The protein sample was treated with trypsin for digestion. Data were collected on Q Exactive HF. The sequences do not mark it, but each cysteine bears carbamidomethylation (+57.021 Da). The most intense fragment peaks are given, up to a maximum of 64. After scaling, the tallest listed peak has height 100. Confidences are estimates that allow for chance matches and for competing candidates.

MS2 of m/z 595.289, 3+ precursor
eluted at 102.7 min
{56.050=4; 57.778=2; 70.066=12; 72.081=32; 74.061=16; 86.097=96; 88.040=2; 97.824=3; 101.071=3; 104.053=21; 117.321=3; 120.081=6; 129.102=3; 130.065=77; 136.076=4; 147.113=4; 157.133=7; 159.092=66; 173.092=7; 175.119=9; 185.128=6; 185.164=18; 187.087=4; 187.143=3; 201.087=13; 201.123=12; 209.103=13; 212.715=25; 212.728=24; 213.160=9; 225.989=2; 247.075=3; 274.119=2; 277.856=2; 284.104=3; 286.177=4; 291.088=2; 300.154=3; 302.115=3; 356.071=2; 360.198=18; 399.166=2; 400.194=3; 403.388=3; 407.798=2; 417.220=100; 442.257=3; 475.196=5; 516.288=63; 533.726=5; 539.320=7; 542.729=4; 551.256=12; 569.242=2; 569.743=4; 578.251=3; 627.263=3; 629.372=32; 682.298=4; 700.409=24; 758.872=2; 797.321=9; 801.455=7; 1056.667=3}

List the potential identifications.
{"AHGGDIMDWTALVGGQR": 0.99}

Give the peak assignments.
175.119	y1
360.198	y3
417.220	y4
516.288	y5
629.372	y6
700.409	y7
801.455	y8
209.103	b2
551.256	b6
682.298	b7
797.321	b8
399.166	b8(2+)
542.729	b10(2+)
578.251	b11(2+)
400.194	y4-NH3
533.726	b10-H2O(2+)
569.242	b11-H2O(2+)
157.133	AL-CO internal
173.092	TA internal
185.128	AL internal
185.164	LV-CO internal
213.160	LV internal
247.075	MD internal
274.119	DW-CO internal
286.177	TAL internal
302.115	DW internal
72.081	V immonium
74.061	T immonium
86.097	L/I immonium
88.040	D immonium
101.071	Q immonium
104.053	M immonium
159.092	W immonium

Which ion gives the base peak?
Assignment for m/z 417.220: y4, i.e. the last 4 residues (GGQR), charge 1+.

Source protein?
6-phosphogluconate dehydrogenase NADP-binding domain-containing protein (CNAG_01492, J9VTW1), residues 350 to 366.

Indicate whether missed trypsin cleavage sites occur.
The peptide contains none.

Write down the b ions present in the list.
b2, b6, b7, b8, b10 and b11.